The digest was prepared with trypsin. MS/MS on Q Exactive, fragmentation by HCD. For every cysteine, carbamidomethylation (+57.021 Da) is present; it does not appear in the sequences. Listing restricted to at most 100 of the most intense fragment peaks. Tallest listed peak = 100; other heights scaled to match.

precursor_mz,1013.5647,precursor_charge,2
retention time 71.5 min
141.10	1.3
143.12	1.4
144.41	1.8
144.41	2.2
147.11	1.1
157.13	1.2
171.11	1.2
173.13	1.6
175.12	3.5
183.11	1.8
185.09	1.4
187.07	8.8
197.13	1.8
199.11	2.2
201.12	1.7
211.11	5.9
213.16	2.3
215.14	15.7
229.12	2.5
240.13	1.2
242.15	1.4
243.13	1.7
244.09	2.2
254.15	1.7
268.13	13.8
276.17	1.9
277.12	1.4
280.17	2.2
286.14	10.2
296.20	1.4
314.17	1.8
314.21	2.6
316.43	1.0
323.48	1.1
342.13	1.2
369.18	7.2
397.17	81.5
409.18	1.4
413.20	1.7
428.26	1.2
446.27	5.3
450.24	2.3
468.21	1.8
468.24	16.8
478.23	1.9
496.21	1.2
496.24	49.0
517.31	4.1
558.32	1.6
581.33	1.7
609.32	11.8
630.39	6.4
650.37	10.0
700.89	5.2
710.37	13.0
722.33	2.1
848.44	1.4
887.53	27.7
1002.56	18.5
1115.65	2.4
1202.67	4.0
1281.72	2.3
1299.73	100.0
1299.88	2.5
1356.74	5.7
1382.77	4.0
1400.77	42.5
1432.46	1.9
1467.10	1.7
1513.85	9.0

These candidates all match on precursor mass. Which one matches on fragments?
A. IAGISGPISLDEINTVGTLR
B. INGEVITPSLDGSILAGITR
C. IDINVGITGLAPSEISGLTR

Candidate B. Matches (b and y ions) = 4 for A, 15 for B and 4 for C.

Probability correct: 98%
Fragment assignments: [(143.12, "internal-GI-CO"), (171.11, "internal-GI"), (173.13, "internal-SL-CO"), (175.12, "y1"), (183.11, "internal-SL-H2O"), (185.09, "internal-PS"), (187.07, "internal-GE"), (197.13, "internal-IT-H2O"), (199.11, "internal-TP"), (201.12, "internal-SL"), (211.11, "b2-NH3"), (213.16, "internal-VI"), (215.14, "internal-IT"), (229.12, "internal-EV"), (242.15, "internal-LAG"), (268.13, "b3-NH3"), (276.17, "y2"), (286.14, "internal-GEV"), (296.20, "internal-VIT-H2O"), (314.21, "internal-VIT"), (397.17, "b4-NH3"), (413.20, "internal-PSLD"), (428.26, "y4-H2O"), (446.27, "y4"), (496.24, "b5-NH3"), (517.31, "y5"), (558.32, "y11++"), (609.32, "b6-NH3"), (630.39, "y6"), (650.37, "y13++"), (700.89, "y14++"), (710.37, "b7-NH3"), (887.53, "y9"), (1002.56, "y10"), (1115.65, "y11"), (1202.67, "y12"), (1281.72, "y13-H2O"), (1299.73, "y13"), (1382.77, "y14-H2O"), (1400.77, "y14"), (1513.85, "y15")]